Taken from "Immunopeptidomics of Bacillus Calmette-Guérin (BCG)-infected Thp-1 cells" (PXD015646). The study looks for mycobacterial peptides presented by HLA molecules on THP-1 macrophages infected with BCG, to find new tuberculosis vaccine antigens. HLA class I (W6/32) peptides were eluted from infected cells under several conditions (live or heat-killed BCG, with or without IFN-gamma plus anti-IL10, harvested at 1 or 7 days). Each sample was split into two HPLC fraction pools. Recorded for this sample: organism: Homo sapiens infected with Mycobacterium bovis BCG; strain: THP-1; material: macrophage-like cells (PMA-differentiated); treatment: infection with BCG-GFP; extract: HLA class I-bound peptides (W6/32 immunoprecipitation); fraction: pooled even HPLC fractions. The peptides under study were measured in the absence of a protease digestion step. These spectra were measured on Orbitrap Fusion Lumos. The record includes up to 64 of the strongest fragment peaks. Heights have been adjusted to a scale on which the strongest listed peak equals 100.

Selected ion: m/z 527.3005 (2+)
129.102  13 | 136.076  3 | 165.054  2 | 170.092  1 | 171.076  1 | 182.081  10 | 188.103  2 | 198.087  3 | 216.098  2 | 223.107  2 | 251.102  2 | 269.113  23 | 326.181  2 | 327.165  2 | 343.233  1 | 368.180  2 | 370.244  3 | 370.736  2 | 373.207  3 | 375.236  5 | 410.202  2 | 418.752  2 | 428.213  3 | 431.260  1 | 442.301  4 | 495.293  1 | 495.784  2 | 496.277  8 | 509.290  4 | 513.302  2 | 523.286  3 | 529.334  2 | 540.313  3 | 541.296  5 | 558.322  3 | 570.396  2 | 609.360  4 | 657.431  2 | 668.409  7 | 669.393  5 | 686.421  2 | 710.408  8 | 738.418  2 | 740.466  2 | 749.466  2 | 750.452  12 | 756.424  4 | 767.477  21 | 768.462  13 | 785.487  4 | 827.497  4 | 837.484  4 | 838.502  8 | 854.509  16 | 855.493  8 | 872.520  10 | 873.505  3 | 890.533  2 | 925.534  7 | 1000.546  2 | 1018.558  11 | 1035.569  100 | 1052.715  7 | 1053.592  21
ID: QSKTIKVSY
How sure: secure
Formula: C47H80N12O15 | Calculated mass: 1052.5866 Da | Precursor mass error: -0.2 ppm | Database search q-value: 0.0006 | Protein match: ELAV-like protein 1 (ELAVL1, Q15717) | Location: 87-95 | Precursor neutral mass: 1052.586 Da | Order taken from the database: none
Peak annotations:
ion	m/z
imm. Y	136.08
y1	182.08
a2	188.10
b2-H2O	198.09
b2	216.10
y2-H2O	251.10
y2	269.11
b3-H2O	326.18
b3-NH3	327.17
KTI internal	343.23
y3	368.18
b4-NH3	428.21
TIKV internal	442.30
y4	496.28
b5-H2O	540.31
b5-NH3	541.30
b5	558.32
y5	609.36
b6-H2O	668.41
b6-NH3	669.39
b6	686.42
y6	710.41
b7-H2O	767.48
b7-NH3	768.46
b7	785.49
y7	838.50
b8-H2O	854.51
b8-NH3	855.49
b8	872.52
y8	925.53
parent	1053.59